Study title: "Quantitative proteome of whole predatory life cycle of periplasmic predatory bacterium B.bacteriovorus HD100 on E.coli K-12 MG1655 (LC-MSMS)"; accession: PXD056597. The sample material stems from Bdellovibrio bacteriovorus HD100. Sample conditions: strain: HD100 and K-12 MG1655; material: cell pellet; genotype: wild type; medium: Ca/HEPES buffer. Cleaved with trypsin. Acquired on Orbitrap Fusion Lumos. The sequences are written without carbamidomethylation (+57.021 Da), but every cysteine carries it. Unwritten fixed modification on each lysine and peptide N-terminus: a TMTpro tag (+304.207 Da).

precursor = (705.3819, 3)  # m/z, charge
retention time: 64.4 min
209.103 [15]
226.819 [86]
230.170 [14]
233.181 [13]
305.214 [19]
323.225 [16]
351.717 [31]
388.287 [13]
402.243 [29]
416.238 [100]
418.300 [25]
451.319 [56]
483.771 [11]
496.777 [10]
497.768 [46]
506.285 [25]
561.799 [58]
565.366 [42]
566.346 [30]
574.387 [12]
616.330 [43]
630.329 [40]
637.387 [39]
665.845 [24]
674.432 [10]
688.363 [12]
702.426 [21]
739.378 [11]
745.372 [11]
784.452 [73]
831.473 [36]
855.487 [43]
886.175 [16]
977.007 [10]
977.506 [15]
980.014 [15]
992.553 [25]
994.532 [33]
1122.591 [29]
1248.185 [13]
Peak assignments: y1 +K = 451.32, y2 +D = 566.35, y3 +A = 637.39, y4 +F = 784.45, y5 +A = 855.49, y6 +H = 992.55, y6++ = 496.78, b1 +L = 418.30, b2 +F = 565.37, b3 +H = 702.43, b3++ = 351.72, b4 +E = 831.47, b4++ = 416.24, b5 +Y = 994.53, b5++ = 497.77, b6 +Q = 1122.59, b6++ = 561.80, b7++ +H = 630.33, b8++ +A = 665.85, b9++ +F = 739.38, a3 = 674.43, internal-HA = 209.10, whole tag = 305.21
Best candidate: LFHEYQHAFADK
Conf.: 0.99
Calculated mass: 2113.1242 Da
Precursor error: -0.2 ppm
Intensity explained: 70%
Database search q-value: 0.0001
Source protein: Uncharacterized protein (Bd2795, Q6MJI2)
Position in protein: 261-272
Protein's organism: Bdellovibrio bacteriovorus
Observed mass: 2113.124 Da
Residues the ladder does not order: none